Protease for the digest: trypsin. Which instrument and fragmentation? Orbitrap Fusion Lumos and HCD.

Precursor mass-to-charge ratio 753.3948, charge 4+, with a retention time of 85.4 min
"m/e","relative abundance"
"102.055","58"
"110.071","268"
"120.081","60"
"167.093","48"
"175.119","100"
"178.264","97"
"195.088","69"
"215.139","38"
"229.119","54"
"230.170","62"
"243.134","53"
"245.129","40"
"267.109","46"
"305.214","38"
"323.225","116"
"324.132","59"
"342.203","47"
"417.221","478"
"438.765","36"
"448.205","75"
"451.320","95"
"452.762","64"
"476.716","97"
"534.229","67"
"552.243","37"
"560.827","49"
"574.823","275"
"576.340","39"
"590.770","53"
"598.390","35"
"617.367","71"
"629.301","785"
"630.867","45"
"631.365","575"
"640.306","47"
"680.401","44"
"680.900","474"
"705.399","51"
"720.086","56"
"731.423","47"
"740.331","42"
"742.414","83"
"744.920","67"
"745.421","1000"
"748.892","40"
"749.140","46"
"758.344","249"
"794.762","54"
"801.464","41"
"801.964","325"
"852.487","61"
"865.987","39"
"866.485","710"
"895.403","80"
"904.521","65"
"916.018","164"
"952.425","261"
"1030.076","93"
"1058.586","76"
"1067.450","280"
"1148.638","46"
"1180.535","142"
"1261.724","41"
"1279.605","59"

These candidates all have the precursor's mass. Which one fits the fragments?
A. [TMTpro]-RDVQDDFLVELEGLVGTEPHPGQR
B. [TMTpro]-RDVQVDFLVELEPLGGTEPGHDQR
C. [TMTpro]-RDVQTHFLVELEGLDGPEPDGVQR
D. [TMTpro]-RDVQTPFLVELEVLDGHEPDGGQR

D. b and y ions matched in the spectrum: 2 for A, 2 for B, 4 for C and 29 for D.

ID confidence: almost certain
Annotated peaks:
  745.421 b10++
  629.301 y6+
  866.485 b12++
  631.365 b8++
  417.221 y4+
  680.900 b9++
  801.964 b11++
  1067.450 y10+
  574.823 b7++
  110.071 immonium H
  952.425 y9+
  758.344 y7+
  916.018 b13++
  1180.535 y11+
  175.119 y1+
  476.716 y9++
  1030.076 b15++
  895.403 y8+
  1058.586 b16++
  448.205 y8++
  195.088 int(GH)
  534.229 y10++
  904.521 b5+
  452.762 b5++
  120.081 immonium F
  1279.605 y12+
  324.132 int(GHE)
  102.055 immonium E
  229.119 int(VE)
  794.762 b18+++
  590.770 y11++
  243.134 int(EL)
  167.093 int(GH-CO)
  640.306 y12++
  342.203 int(LVE)
  749.140 prec-NH3++++
  1148.638 b7+
  267.109 int(HE)
  740.331 y7-H2O+
  1261.724 b8+
  245.129 int(PF)
  748.892 prec-H2O++++
  576.340 b2+
  305.214 tag ion
  215.139 int(EL-CO)